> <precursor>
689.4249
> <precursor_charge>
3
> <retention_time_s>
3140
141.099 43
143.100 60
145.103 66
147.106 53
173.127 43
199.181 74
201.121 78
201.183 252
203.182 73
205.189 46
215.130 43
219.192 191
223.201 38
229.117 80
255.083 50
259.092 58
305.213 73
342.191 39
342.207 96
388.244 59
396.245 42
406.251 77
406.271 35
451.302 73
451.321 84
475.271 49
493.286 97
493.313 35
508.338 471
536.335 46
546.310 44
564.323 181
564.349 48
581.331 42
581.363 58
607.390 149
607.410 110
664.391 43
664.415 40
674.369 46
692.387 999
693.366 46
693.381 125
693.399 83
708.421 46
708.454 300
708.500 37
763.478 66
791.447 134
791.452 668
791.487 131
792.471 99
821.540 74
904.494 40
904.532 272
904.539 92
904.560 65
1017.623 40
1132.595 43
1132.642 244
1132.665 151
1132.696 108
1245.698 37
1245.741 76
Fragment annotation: 451.321 [y1], 508.338 [y2], 607.410 [y3], 708.454 [y4], 821.540 [y5], 493.286 [b2], 564.323 [b3], 692.387 [b4], 791.452 [b5], 904.539 [b6], 1017.623 [b7], 1132.642 [b8], 1245.741 [b9], 546.310 [b3-H2O], 674.369 [b4-H2O], 536.335 [a3], 664.391 [a4], 173.127 [internal TV-CO], 201.121 [internal TV], 229.117 [internal LD], 305.213 [whole tag]
Potential peptides:
#1 [iTRAQ8plex]-TSAQVILDLITVGK[iTRAQ8plex] - very high, 99%
Mods: an iTRAQ 8-plex tag on the N-terminus and an iTRAQ 8-plex tag on K14
Molecular formula: C79[13C]14H164N22[15N]2O27
Calculated mass: 2065.2608 Da
Intensity explained: 54%
Bond coverage: 12 of 13
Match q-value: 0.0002
Observed mass: 2065.253 Da
Residues the ladder does not order: T1-S2

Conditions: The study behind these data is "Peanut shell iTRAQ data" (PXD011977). The biological source of the sample is Arachis hypogaea. The proteins were cleaved with trypsin. The experiment used TripleTOF 5600 as its mass spectrometer.